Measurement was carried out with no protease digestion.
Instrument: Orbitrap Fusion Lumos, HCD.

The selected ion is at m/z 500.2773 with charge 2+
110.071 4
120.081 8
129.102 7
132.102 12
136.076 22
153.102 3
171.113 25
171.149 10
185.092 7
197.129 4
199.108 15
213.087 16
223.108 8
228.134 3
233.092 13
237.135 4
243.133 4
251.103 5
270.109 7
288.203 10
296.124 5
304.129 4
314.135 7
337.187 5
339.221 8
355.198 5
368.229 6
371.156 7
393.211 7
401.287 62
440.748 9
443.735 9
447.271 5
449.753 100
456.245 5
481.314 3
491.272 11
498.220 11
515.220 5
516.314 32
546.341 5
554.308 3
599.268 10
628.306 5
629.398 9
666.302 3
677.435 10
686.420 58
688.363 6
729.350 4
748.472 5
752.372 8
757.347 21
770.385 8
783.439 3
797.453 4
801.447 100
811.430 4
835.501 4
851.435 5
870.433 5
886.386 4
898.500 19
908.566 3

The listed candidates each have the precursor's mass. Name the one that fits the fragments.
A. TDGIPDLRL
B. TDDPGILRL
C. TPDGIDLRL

C, that is, TPDGIDLRL. The matched b and y ions number 7 for A, 6 for B and 13 for C.

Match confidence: 0.99
Peak annotations: 132.102: y1, 288.203: y2, 401.287: y3, 516.314: y4, 629.398: y5, 686.420: y6, 801.447: y7, 898.500: y8, 449.753: y8(2+), 199.108: b2, 314.135: b3, 371.156: b4, 599.268: b6, 783.439: y7-18, 440.748: y8-18(2+), 296.124: b3-18, 171.113: a2, 491.272: p-18(2+), 185.092: internal PD-28, 213.087: internal PD, 270.109: internal PDG, 498.220: internal PDGID
Apparently also in the isolation window: YSAPVIHVL [z=2] - 251.103: b2, 368.229: y3, 481.314: y4, 677.435: y6, 748.472: y7, 835.501: y8